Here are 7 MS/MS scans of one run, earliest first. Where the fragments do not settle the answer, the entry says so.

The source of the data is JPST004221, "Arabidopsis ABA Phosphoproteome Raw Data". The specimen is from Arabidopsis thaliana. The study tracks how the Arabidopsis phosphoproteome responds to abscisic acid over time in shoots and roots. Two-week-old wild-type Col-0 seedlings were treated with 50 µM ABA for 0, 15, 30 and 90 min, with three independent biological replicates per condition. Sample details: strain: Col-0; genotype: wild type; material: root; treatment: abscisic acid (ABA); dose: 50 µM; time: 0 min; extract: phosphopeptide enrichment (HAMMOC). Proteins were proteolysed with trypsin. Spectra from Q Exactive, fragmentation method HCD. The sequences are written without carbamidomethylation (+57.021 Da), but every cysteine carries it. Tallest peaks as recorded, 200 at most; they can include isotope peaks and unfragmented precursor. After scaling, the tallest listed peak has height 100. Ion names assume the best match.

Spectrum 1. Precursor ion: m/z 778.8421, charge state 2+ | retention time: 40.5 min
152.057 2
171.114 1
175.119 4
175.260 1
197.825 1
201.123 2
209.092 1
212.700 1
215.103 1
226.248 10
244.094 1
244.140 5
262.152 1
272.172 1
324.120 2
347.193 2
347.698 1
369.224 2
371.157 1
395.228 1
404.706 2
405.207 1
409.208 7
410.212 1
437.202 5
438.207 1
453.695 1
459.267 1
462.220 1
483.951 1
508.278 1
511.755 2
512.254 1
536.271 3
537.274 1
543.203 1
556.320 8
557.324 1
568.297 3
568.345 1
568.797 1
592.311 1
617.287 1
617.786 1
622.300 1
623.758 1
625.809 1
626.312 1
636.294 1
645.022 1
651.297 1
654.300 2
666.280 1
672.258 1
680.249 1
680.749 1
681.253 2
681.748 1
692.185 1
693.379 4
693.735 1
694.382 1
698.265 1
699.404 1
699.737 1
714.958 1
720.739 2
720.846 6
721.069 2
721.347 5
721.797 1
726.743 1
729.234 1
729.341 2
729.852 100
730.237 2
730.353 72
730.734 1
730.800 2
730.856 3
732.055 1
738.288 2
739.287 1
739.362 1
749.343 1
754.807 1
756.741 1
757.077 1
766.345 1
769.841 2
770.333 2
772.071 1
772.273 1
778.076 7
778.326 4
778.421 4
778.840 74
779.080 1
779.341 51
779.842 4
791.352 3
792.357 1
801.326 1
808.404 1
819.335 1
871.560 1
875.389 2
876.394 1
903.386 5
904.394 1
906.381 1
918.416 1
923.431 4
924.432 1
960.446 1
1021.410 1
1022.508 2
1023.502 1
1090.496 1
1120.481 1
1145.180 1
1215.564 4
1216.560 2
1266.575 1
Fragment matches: y1+ +R at 175.119, y5+ at 654.300, y6+ +H at 791.352, y7+ +D at 906.381, y7++ at 453.695, y8+ +D at 1021.410, y9+ +V at 1120.481, y10++ +I at 617.287, b2+ +(pyro)-QP at 209.092, b3+ +D at 324.120, b4+ +I at 437.202, b5+ +V at 536.271, b6+ +D at 651.297, b8+ +DH at 903.386, b11+ +PSK at 1215.564, y2-H3PO4+ at 244.140, y4-H3PO4+ at 459.267, y5-H3PO4+ at 556.320, y5-H2O+ at 636.294, y6-H3PO4+ at 693.379, y6-H3PO4++ at 347.193, y7-H3PO4+ at 808.404, y7-H3PO4++ at 404.706, y8-H3PO4+ at 923.431, y8-H3PO4++ at 462.220, y9-H3PO4+ at 1022.508, y9-H3PO4++ at 511.755, y10-H3PO4++ at 568.297, y11-H3PO4++ at 625.809, y11-NH3++ at 666.280, a4+ at 409.208, a5+ at 508.278, a8+ at 875.389, precursor-H3PO4++ at 729.852, precursor-H2O++ at 769.841, precursor++ at 778.840, internal-VD at 215.103, y6-H3PO4++ M+1 at 347.698, y7-H3PO4++ M+1 at 405.207, a4+ M+1 at 410.212, b4+ M+1 at 438.207, y9-H3PO4++ M+1 at 512.254, b5+ M+1 at 537.274, y5-H3PO4+ M+1 at 557.324, y10-H3PO4++ M+1 at 568.797, y10++ M+1 at 617.786, y11-H3PO4++ M+1 at 626.312, y6-H3PO4+ M+1 at 694.382, precursor-H3PO4++ M+1 at 730.353, precursor-H3PO4++ M+2 at 730.856, precursor++ M+1 at 779.341, precursor++ M+2 at 779.842, y6+ M+1 at 792.357, a8+ M+1 at 876.394, b8+ M+1 at 904.394, y8-H3PO4+ M+1 at 924.432, b11+ M+1 at 1216.560
Candidates:
  (pyro)-QPDIVDDHPSKS(ph)R	strong, 95%
Mods: cyclisation to pyroglutamate on the N-terminus and phosphorylation on S12
Formula: C62H98N19O26P
Calculated mass: 1555.6668 Da

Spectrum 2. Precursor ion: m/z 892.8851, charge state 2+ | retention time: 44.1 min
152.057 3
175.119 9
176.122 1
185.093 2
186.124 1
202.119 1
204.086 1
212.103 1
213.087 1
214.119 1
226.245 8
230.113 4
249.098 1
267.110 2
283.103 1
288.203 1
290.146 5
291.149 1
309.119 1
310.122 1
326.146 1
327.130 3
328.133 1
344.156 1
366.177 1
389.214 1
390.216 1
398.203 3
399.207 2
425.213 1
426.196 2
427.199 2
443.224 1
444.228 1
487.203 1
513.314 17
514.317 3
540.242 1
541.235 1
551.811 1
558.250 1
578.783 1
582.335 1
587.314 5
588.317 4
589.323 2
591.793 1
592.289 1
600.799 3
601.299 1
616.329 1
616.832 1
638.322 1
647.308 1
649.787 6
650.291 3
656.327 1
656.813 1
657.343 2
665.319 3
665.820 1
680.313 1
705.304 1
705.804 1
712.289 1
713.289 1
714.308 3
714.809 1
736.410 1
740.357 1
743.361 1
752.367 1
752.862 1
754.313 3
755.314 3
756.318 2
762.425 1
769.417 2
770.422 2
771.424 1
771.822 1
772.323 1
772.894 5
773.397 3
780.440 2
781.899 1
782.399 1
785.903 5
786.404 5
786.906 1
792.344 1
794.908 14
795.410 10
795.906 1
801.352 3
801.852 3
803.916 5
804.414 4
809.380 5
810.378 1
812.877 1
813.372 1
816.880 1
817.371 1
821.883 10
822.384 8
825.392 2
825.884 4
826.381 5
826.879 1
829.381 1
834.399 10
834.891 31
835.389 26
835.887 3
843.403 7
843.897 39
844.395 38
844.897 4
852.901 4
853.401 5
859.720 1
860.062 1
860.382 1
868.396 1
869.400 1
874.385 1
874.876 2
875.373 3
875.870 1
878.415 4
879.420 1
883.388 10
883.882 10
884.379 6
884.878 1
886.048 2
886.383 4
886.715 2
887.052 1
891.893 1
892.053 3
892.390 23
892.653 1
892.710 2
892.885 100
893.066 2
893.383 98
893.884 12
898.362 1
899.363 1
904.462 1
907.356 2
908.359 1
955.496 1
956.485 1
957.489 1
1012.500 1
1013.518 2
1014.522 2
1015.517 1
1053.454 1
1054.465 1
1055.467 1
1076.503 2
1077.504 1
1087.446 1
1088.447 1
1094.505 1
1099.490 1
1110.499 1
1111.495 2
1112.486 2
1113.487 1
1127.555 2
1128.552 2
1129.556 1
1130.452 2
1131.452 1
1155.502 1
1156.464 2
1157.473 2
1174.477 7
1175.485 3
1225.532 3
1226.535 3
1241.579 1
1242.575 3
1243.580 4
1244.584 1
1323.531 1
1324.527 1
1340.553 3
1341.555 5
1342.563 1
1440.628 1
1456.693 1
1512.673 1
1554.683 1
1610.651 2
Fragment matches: y1+ +R at 175.119, y2+ +L at 288.203, y4+ +PQ at 513.314, y5+ +S(ph) at 680.313, y7+ +PT at 878.415, y10++ +PRS(ph) at 649.787, y11++ +E at 714.308, y12++ +D at 771.822, b4+ at 487.203, b6+ +PR at 740.357, b7+ +S(ph) at 907.356, b13+ at 1610.651, y5-H3PO4+ at 582.335, y7-H3PO4+ at 780.440, y10-H3PO4++ at 600.799, y11-H3PO4++ at 665.319, y11-H2O++ at 705.304, b7-H3PO4+ at 809.380, b9-H2O+ at 1087.446, b10-H3PO4+ at 1174.477, b13-H3PO4+ at 1512.673, precursor-H3PO4++ at 843.897, precursor++ at 892.885, y1+ M+1 at 176.122, y4+ M+1 at 514.317, y10-H3PO4++ M+1 at 601.299, y10++ M+1 at 650.291, y11-H3PO4++ M+1 at 665.820, y11-H2O++ M+1 at 705.804, y11++ M+1 at 714.809, y12++ M+1 at 772.323, b7-H3PO4+ M+1 at 810.378, precursor-H3PO4++ M+1 at 844.395, precursor-H3PO4++ M+2 at 844.897, y7+ M+1 at 879.420, precursor++ M+1 at 893.383, precursor++ M+2 at 893.884, b7+ M+1 at 908.359, b9-H2O+ M+1 at 1088.447, b10-H3PO4+ M+1 at 1175.485
Candidates:
  IEDEPRS(ph)PTS(ph)PQLR	very strong, 98%
Mods: phosphorylation on S7 and phosphorylation on S10
Formula: C68H115N21O31P2
Calculated mass: 1783.7543 Da

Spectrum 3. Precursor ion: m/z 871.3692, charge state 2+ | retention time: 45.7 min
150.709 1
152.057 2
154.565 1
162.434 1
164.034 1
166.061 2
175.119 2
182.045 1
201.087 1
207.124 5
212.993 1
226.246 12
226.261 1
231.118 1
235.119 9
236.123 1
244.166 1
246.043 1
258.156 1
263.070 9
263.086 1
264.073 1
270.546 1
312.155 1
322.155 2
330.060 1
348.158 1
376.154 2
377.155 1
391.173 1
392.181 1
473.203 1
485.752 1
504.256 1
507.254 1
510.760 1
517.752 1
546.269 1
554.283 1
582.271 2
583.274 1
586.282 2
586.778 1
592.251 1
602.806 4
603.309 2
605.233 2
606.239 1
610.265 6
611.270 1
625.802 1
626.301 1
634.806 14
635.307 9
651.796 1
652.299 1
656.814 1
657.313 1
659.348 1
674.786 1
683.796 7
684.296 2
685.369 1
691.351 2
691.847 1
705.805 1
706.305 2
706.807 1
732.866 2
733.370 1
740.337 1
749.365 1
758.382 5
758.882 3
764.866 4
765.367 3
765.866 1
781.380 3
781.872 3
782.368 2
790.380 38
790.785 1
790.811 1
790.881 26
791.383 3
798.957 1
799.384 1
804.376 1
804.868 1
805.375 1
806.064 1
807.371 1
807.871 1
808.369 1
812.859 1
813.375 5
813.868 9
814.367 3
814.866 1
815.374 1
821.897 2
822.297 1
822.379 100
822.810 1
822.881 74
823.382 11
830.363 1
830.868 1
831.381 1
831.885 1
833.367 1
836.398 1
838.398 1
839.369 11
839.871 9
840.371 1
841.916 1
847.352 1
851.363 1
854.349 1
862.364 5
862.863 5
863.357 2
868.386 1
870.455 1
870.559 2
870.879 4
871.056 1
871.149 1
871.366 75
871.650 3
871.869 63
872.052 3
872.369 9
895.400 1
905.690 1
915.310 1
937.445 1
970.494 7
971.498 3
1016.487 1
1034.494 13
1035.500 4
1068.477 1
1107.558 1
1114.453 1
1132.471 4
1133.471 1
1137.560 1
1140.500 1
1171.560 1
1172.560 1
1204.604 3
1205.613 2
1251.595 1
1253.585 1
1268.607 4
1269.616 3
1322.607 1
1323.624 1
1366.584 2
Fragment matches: y1+ +R at 175.119, y2+ +M(ox) at 322.155, y10+ at 1132.471, y12+ +PH at 1366.584, y12++ at 683.796, y13++ +I at 740.337, b2+ +DM(ox) at 263.070, b3+ +I at 376.154, b4+ +P at 473.203, b5+ +H at 610.265, b7+ +PT at 808.369, b8+ +S at 895.400, b11+ +GST at 1140.500, b12+ +L at 1253.585, y2-CH4SO+ at 258.156, y3-H3PO4+ at 391.173, y4-H3PO4+ at 504.256, y7-H3PO4+ at 749.365, y8-H3PO4+ at 836.398, y9-H3PO4+ at 937.445, y10-H3PO4+ at 1034.494, y10-CH4SO+ at 1068.477, y10-H2O+ at 1114.453, y10-H3PO4++ at 517.752, y11-H3PO4+ at 1171.560, y11-H3PO4++ at 586.282, y12-H3PO4+ at 1268.607, y12-H3PO4++ at 634.806, y12-CH4SO++ at 651.796, y12-H2O++ at 674.786, y13-H3PO4++ at 691.351, y14-H3PO4++ at 764.866, b3-CH4SO+ at 312.155, b5-CH4SO+ at 546.269, b5-H2O+ at 592.251, b13-H3PO4+ at 1322.607, a3+ at 348.158, a5+ at 582.271, precursor-H3PO4++ at 822.379, precursor-CH4SO++ at 839.369, precursor-H2O++ at 862.364, precursor++ at 871.366, internal-PH-CO at 207.124, internal-PH at 235.119, internal-PH M+1 at 236.123, b2+ M+1 at 264.073, b3+ M+1 at 377.155, a5+ M+1 at 583.274, y11-H3PO4++ M+1 at 586.778, b5+ M+1 at 611.270, y12-H3PO4++ M+1 at 635.307, y12-CH4SO++ M+1 at 652.299, y12++ M+1 at 684.296, y13-H3PO4++ M+1 at 691.847, y14-H3PO4++ M+1 at 765.367, y14-H3PO4++ M+2 at 765.866, precursor-H3PO4++ M+1 at 822.881, precursor-H3PO4++ M+2 at 823.382, precursor-CH4SO++ M+1 at 839.871, precursor-CH4SO++ M+2 at 840.371, precursor-H2O++ M+1 at 862.863, precursor-H2O++ M+2 at 863.357, precursor++ M+1 at 871.869, precursor++ M+2 at 872.369, y10-H3PO4+ M+1 at 1035.500, y10+ M+1 at 1133.471, y11-H3PO4+ M+1 at 1172.560, y12-H3PO4+ M+1 at 1269.616
Candidates:
  DM(ox)IPHPTSGSTLS(ph)M(ox)R	very weak, 35%
  DM(ox)IPHPTSGS(ph)TLSM(ox)R	very weak, 30%
  DM(ox)IPHPTS(ph)GSTLSM(ox)R	very weak, 15%
  DM(ox)IPHPTSGST(ph)LSM(ox)R	very weak, 15%
Same sequence; the site is what is uncertain.
Protein match: Monosaccharide-sensing protein 1 (MSSP1, Q96290)

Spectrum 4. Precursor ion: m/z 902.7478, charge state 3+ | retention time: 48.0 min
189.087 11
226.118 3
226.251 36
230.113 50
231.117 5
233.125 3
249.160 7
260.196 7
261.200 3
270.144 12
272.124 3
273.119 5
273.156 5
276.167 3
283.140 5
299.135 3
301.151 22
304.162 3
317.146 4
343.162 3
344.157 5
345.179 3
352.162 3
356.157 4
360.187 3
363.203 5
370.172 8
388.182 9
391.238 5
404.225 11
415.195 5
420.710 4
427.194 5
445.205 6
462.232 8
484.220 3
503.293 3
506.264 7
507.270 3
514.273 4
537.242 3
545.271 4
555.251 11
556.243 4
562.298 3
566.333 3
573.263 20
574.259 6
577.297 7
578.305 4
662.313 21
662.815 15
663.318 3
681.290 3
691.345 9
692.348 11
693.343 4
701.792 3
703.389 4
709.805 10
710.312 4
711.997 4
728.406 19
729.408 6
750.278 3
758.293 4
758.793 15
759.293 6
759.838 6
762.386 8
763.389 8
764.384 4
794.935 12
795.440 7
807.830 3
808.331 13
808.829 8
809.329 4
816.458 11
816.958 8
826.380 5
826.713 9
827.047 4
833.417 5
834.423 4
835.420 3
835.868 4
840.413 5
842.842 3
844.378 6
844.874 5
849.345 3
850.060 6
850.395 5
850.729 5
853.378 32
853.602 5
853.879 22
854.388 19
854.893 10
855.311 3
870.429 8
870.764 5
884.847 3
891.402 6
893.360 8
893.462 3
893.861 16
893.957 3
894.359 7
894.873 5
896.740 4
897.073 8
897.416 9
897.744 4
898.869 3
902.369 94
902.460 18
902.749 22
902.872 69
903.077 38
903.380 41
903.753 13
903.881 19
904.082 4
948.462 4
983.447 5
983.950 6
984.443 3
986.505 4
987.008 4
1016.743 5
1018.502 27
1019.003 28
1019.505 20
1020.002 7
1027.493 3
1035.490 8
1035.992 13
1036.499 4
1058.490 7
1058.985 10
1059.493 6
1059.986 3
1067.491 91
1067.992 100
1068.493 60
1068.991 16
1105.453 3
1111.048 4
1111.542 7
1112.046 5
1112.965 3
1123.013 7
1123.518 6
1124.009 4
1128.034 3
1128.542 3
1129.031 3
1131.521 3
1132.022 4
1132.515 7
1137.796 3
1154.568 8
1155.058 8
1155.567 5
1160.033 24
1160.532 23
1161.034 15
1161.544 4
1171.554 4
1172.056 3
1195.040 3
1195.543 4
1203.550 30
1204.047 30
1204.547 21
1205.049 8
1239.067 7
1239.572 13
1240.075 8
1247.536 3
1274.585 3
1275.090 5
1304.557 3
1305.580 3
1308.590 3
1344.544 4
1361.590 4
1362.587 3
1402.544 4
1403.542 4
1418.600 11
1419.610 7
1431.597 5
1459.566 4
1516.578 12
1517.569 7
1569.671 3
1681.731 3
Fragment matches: y2+ +TR at 276.167, y3+ +Q at 404.225, y4+ +V at 503.293, y6+ +PQ at 728.406, y13+ at 1431.597, y15+ +LH at 1681.731, y18++ +GQV at 983.447, y20++ +PA at 1067.491, y21++ +Q at 1131.521, y22++ +G at 1160.033, y23++ +S at 1203.550, y24++ +A at 1239.067, y24+++ at 826.380, y25++ +A at 1274.585, y25+++ at 850.060, b3+ +SAA at 230.113, b4+ +A at 301.151, b5+ +S at 388.182, b6+ +G at 445.205, b7+ +Q at 573.263, y20-H3PO4++ at 1018.502, y20-CH4SO++ at 1035.490, y21-NH3++ at 1123.013, y22-H3PO4++ at 1111.048, y22-CH4SO++ at 1128.034, y23-H3PO4++ at 1154.568, y23-CH4SO++ at 1171.554, y23-NH3++ at 1195.040, b4-H2O+ at 283.140, b5-H2O+ at 370.172, b6-H2O+ at 427.194, b7-H2O+ at 555.251, a4+ at 273.156, a5+ at 360.187, a7+ at 545.271, precursor-H2O+++ at 896.740, precursor-NH3+++ at 897.073, precursor+++ at 902.749, internal-ST at 189.087, internal-QP at 226.118, internal-SGQ at 273.119, internal-ASGQ at 344.157, internal-PAGQVL at 566.333, b3+ M+1 at 231.117, y6+ M+1 at 729.408, y24+++ M+1 at 826.713, y24+++ M+2 at 827.047, y25+++ M+1 at 850.395, y25+++ M+2 at 850.729, precursor+++ M+1 at 903.077, y18++ M+1 at 983.950, y18++ M+2 at 984.443, y20-H3PO4++ M+1 at 1019.003, y20-H3PO4++ M+2 at 1019.505, y20-H3PO4++ M+3 at 1020.002, y20-CH4SO++ M+1 at 1035.992, y20-CH4SO++ M+2 at 1036.499, y20++ M+1 at 1067.992, y20++ M+2 at 1068.493, y20++ M+3 at 1068.991, y22-H3PO4++ M+1 at 1111.542, y22-H3PO4++ M+2 at 1112.046, y21-NH3++ M+1 at 1123.518, y22-CH4SO++ M+1 at 1128.542, y21++ M+1 at 1132.022, y21++ M+2 at 1132.515, y22++ M+1 at 1160.532, y22++ M+2 at 1161.034, y22++ M+3 at 1161.544, y23-CH4SO++ M+1 at 1172.056, y23-NH3++ M+1 at 1195.543, y23++ M+1 at 1204.047, y23++ M+2 at 1204.547, y23++ M+3 at 1205.049, y24++ M+1 at 1239.572, y24++ M+2 at 1240.075, y25++ M+1 at 1275.090
Candidates:
  SAAASGQPAGQVLHSTSGGM(ox)S(ph)PQVQTR	moderate, 80%
  SAAASGQPAGQVLHSTS(ph)GGM(ox)SPQVQTR	very weak, 10%
  SAAASGQPAGQVLHST(ph)SGGM(ox)SPQVQTR	very weak, 5%
Same sequence; the site is what is uncertain.

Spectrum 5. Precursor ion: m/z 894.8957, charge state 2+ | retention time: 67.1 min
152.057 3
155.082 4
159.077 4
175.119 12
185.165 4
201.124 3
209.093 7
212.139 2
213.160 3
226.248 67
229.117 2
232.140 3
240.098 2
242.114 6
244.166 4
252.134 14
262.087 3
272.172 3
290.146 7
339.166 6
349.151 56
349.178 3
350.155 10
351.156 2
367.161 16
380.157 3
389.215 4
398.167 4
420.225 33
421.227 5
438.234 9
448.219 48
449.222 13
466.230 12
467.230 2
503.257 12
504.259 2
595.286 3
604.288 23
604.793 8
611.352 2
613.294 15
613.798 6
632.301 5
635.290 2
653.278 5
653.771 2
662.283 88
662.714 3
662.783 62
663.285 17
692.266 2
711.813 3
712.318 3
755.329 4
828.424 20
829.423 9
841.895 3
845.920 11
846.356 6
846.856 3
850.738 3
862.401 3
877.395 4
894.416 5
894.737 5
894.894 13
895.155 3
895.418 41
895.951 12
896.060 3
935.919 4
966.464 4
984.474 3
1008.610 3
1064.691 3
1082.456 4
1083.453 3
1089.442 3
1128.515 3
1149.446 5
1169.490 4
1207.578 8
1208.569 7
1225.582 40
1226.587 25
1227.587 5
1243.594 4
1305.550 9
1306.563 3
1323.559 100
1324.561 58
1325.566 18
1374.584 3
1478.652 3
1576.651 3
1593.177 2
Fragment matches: y1+ +R at 175.119, y2+ +D at 290.146, y3+ +V at 389.215, y4+ +N at 503.257, y5+ +E at 632.301, y7+ +PV at 828.424, y9+ +SS(ph) at 1082.456, y10+ +S at 1169.490, y12+ +PG at 1323.559, y12++ at 662.283, y13++ +V at 711.813, y14++ +S at 755.329, b2+ +(pyro)-QP at 209.093, b4+ +AS at 367.161, b5+ +V at 466.230, y9-H3PO4+ at 984.474, y12-H3PO4+ at 1225.582, y12-H2O+ at 1305.550, y12-H3PO4++ at 613.294, y12-H2O++ at 653.278, y12-NH3++ at 653.771, b4-H2O+ at 349.151, b5-H2O+ at 448.219, a3+ at 252.134, a4+ at 339.166, a5+ at 438.234, precursor++ at 894.894, internal-PG at 155.082, internal-AS at 159.077, internal-VE-CO at 201.124, internal-VE at 229.117, internal-PGS at 242.114, b4-H2O+ M+1 at 350.155, b4-H2O+ M+2 at 351.156, b5-H2O+ M+1 at 449.222, b5+ M+1 at 467.230, y4+ M+1 at 504.259, y12-H3PO4++ M+1 at 613.798, y12++ M+1 at 662.783, y12++ M+2 at 663.285, y13++ M+1 at 712.318, y7+ M+1 at 829.423, y9+ M+1 at 1083.453, y12-H3PO4+ M+1 at 1226.587, y12-H3PO4+ M+2 at 1227.587, y12-H2O+ M+1 at 1306.563, y12+ M+1 at 1324.561, y12+ M+2 at 1325.566
Candidates:
  (pyro)-QPASVPGSSS(ph)PVENVDR	moderate, 80%
  (pyro)-QPASVPGSS(ph)SPVENVDR	very weak, 20%
Same sequence; the site is what is uncertain.

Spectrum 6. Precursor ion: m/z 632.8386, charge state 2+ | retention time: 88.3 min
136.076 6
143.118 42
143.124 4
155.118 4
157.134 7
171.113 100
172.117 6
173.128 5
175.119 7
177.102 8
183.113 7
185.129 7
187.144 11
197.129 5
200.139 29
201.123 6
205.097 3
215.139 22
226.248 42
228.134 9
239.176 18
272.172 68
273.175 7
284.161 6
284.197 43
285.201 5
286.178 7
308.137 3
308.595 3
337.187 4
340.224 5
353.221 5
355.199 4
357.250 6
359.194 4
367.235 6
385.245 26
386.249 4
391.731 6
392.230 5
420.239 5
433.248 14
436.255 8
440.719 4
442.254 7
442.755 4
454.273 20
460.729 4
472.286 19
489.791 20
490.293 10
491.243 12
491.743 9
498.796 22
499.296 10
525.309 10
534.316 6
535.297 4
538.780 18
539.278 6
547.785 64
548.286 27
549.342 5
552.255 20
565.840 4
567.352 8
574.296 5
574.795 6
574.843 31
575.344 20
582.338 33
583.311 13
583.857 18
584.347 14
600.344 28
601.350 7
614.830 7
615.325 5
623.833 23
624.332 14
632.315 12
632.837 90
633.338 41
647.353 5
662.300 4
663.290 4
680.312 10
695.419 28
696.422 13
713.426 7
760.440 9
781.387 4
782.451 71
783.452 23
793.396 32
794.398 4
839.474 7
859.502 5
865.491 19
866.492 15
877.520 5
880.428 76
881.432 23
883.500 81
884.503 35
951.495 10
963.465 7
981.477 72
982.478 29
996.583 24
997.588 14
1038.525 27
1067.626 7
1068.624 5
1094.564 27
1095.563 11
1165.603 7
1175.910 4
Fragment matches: y1+ +R at 175.119, y2+ +P at 272.172, y4+ +S(ph)L at 552.255, y5+ +Q at 680.312, y6+ +L at 793.396, y7++ +S at 440.719, y8+ +T at 981.477, y8++ at 491.243, y9+ +L at 1094.564, y9++ at 547.785, y10+ +A at 1165.603, b2+ +VA at 171.113, b3+ +L at 284.197, b4+ +T at 385.245, b7+ +SLQ at 713.426, b8+ +S(ph) at 880.428, y5-H3PO4+ at 582.338, y5-H2O+ at 662.300, y5-NH3+ at 663.290, y7-H3PO4++ at 391.731, y8-H3PO4+ at 883.500, y8-H2O+ at 963.465, y8-H3PO4++ at 442.254, y9-H3PO4+ at 996.583, y9-H3PO4++ at 498.796, y9-H2O++ at 538.780, y10-H3PO4+ at 1067.626, y10-H3PO4++ at 534.316, y10-H2O++ at 574.296, y10-NH3++ at 574.795, b4-H2O+ at 367.235, b6-H2O+ at 567.352, a2+ at 143.118, a4+ at 357.250, precursor-H2O++ at 623.833, precursor++ at 632.837, internal-AL-CO at 157.134, internal-SL-CO at 173.128, internal-SL-H2O at 183.113, internal-AL at 185.129, internal-LT-CO at 187.144, internal-LT-H2O at 197.129, internal-SL at 201.123, internal-LT at 215.139, internal-ALT at 286.178, b2+ M+1 at 172.117, y2+ M+1 at 273.175, b3+ M+1 at 285.201, b4+ M+1 at 386.249, y7-H3PO4++ M+1 at 392.230, y8-H3PO4++ M+1 at 442.755, y8++ M+1 at 491.743, y9-H3PO4++ M+1 at 499.296, y9-H2O++ M+1 at 539.278, y9++ M+1 at 548.286, precursor-H2O++ M+1 at 624.332, precursor++ M+1 at 633.338, y6+ M+1 at 794.398, b8+ M+1 at 881.432, y8-H3PO4+ M+1 at 884.503, y8+ M+1 at 982.478, y9-H3PO4+ M+1 at 997.588, y10-H3PO4+ M+1 at 1068.624, y9+ M+1 at 1095.563
Candidates:
  VALTSLQS(ph)LPR	very strong, 99%
Mods: phosphorylation on S8
Formula: C52H94N15O19P
Calculated mass: 1263.6588 Da

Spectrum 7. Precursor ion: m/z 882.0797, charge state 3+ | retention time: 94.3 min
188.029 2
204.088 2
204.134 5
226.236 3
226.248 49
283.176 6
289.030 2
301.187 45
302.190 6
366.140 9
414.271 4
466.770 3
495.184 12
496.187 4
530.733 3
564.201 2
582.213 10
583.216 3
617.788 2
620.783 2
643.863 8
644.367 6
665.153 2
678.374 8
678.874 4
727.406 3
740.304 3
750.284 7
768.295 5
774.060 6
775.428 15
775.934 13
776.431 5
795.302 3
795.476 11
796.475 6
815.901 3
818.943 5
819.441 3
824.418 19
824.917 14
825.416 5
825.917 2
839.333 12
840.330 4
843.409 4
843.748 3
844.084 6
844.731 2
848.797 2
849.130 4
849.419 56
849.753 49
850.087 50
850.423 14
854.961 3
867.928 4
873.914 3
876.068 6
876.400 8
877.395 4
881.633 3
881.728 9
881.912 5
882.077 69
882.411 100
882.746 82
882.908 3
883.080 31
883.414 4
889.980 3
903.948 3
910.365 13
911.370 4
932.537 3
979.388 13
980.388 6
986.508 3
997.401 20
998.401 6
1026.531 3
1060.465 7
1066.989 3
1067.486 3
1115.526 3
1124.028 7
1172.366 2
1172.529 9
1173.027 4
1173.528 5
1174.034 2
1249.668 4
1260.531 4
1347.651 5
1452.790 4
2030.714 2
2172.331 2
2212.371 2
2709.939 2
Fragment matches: y2+ +GK at 204.134, y3+ +P at 301.187, y4+ +L at 414.271, y8+ at 795.476, y9+ +H at 932.537, y9++ at 466.770, y13++ at 643.863, y16++ +PPS(ph) at 824.418, y17++ +S at 867.928, b3+ +(ac)-GEH at 366.140, b4+ +E at 495.184, b5+ +S at 582.213, b6+ +W at 768.295, b7+ +A at 839.333, b8+ +A at 910.365, b9+ +S at 997.401, b22++ at 1172.529, y3-H2O+ at 283.176, y14-H3PO4++ at 678.374, y15-H3PO4+ at 1452.790, y16-H3PO4++ at 775.428, y16-NH3++ at 815.901, y17-H3PO4++ at 818.943, y19-H3PO4++ at 889.980, y21-H3PO4++ at 1026.531, b5-H2O+ at 564.201, b6-H2O+ at 750.284, b9-H2O+ at 979.388, b12-H3PO4+ at 1260.531, b21-H3PO4++ at 1066.989, a6+ at 740.304, precursor-H3PO4+++ at 849.419, precursor-H2O+++ at 876.068, precursor+++ at 882.077, y3+ M+1 at 302.190, b4+ M+1 at 496.187, b5+ M+1 at 583.216, y13++ M+1 at 644.367, y14-H3PO4++ M+1 at 678.874, y16-H3PO4++ M+1 at 775.934, y16-H3PO4++ M+2 at 776.431, y8+ M+1 at 796.475, y17-H3PO4++ M+1 at 819.441, y16++ M+1 at 824.917, y16++ M+2 at 825.416, y16++ M+3 at 825.917, b7+ M+1 at 840.330, precursor-H3PO4+++ M+1 at 849.753, precursor-H3PO4+++ M+2 at 850.087, precursor-H3PO4+++ M+3 at 850.423, precursor-H2O+++ M+1 at 876.400, precursor+++ M+1 at 882.411, precursor+++ M+2 at 882.746, precursor+++ M+3 at 883.080, b8+ M+1 at 911.370, b9-H2O+ M+1 at 980.388, b9+ M+1 at 998.401, b21-H3PO4++ M+1 at 1067.486, b22++ M+1 at 1173.027, b22++ M+2 at 1173.528, b22++ M+3 at 1174.034
Candidates:
  (ac)-GEHESWAASPPS(ph)PSGLHPNGLLPGK	very strong, 98%
Mods: acetylation on the N-terminus and phosphorylation on S12
Formula: C114H171N32O39P
Calculated mass: 2643.2119 Da